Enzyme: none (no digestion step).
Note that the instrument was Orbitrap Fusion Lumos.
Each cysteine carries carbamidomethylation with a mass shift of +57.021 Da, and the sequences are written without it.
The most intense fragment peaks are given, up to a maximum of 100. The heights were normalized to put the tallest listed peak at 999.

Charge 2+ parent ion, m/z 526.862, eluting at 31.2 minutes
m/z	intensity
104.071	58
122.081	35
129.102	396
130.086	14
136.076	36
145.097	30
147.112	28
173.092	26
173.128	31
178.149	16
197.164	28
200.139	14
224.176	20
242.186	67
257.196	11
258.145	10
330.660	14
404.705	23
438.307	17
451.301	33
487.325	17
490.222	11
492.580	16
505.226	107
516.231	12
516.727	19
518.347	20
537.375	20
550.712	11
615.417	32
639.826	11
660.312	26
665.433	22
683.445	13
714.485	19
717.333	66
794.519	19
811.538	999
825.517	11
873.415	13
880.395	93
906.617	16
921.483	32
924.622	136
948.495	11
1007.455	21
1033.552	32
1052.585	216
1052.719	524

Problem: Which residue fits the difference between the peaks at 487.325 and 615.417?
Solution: A difference of 128.092 is observed; it matches lysine (K), residue mass 128.095.

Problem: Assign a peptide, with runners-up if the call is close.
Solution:
1. KLPVKIVQK: near certain, 99%

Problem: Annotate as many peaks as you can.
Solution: 147.11 [y1], 487.33 [y4], 615.42 [y5], 714.49 [y6], 811.54 [y7], 924.62 [y8], 242.19 [b2], 438.31 [b4], 906.62 [b8], 129.10 [y1-H2O], 130.09 [y1-NH3], 258.15 [y2-NH3], 794.52 [y7-NH3], 224.18 [b2-H2O], 518.35 [precursor-NH3++], 1052.72 [precursor], 537.38 [int PVKIV], 665.43 [int PVKIVQ]

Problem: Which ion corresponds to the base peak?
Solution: Peak m/z 811.538 -> y7: the last 7 residues (PVKIVQK), charge 1+.